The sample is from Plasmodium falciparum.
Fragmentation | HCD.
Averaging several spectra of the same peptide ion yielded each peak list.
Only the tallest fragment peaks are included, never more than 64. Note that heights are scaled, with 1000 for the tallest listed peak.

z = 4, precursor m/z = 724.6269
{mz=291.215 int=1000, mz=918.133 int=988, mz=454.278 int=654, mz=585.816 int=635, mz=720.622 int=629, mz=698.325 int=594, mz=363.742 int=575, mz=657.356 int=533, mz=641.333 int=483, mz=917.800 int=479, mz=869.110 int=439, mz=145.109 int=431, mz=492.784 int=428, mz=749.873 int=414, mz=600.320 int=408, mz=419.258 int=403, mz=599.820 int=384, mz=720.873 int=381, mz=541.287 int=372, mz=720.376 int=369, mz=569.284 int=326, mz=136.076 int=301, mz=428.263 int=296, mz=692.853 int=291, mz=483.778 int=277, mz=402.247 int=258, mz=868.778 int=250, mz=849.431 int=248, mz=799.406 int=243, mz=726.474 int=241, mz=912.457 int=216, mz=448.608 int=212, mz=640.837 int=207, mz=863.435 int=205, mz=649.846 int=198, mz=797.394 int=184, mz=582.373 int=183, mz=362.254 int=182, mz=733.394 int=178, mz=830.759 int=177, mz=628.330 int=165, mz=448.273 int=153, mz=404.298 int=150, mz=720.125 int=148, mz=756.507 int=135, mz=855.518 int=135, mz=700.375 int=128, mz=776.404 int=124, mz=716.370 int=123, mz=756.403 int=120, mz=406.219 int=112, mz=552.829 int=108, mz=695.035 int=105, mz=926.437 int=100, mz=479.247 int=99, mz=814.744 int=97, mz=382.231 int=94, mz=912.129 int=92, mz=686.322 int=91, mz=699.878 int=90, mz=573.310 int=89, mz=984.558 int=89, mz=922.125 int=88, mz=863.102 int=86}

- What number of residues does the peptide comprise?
  Number of residues: 19.

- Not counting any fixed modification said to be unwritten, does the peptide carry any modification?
  Yes, record an iTRAQ 4-plex tag on the N-terminus, an iTRAQ 4-plex tag on K7, an iTRAQ 4-plex tag on K17 and an iTRAQ 4-plex tag on K19.

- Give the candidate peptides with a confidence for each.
  [iTRAQ4plex]-FNYEVEK[iTRAQ4plex]GENVQGEEEK[iTRAQ4plex]YK[iTRAQ4plex], secure

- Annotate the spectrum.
  y1: 291.215
y2: 454.278
y3: 726.474
y3^2: 363.742
y4: 855.518
y4^2: 428.263
y5: 984.558
y5^2: 492.784
y7^2: 585.816
y8^2: 649.846
y10^2: 756.403
y12^2: 849.431
y13^3: 657.356
y14^3: 700.375
y15^3: 733.394
y16^3: 776.404
y17^3: 830.759
y18^3: 868.778
b2: 406.219
b3: 569.284
b4: 698.325
b5: 797.394
b6: 926.437
b7^2: 599.820
b8^2: 628.330
b9^2: 692.853
b10^2: 749.873
b11^2: 799.406
b12^2: 863.435
b17^3: 814.744
y4-18^2: 419.258
y5-18^2: 483.778
y8-18^2: 640.837
y8-17^2: 641.333
a3: 541.287
precursor-18^4: 720.125
precursor-17^4: 720.376
EK[iTRAQ4plex] internal: 402.247
K[iTRAQ4plex]GEN internal: 573.310
immonium Y: 136.076
cleaved tag: 145.109
b7^2 13C: 600.320
precursor-17^4 13C: 720.622
precursor-17^4 13C2: 720.873
y18^3 13C: 869.110

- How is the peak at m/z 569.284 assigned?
  m/z 569.284 corresponds to b3, i.e. the first 3 residues (FNY), charge 1+.